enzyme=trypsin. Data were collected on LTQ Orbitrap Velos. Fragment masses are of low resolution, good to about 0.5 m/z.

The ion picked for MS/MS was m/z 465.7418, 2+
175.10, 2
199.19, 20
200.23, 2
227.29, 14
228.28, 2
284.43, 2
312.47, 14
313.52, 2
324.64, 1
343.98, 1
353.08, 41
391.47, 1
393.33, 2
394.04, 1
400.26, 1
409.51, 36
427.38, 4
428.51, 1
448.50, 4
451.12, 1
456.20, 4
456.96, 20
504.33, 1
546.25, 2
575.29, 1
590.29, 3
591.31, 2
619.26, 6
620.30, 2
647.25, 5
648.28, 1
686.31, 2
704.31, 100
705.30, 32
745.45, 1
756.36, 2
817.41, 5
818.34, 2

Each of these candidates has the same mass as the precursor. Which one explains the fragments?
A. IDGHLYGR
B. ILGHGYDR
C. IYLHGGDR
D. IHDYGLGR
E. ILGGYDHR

E

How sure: 0.99
Labelled peaks: y6+ at 704.31; y6++ at 353.08; y7++ at 409.51; y6+ isotope at 705.30; a2+ at 199.19; parent-H2O++ at 456.96; b2+ at 227.29; y2+ at 312.47; b6+ at 619.26; y7+ at 817.41; y5+ at 647.25; y3+ at 427.38; y4+ at 590.29; y7+ isotope at 818.34; b6+ isotope at 620.30; y5+ isotope at 648.28; y3+ isotope at 428.51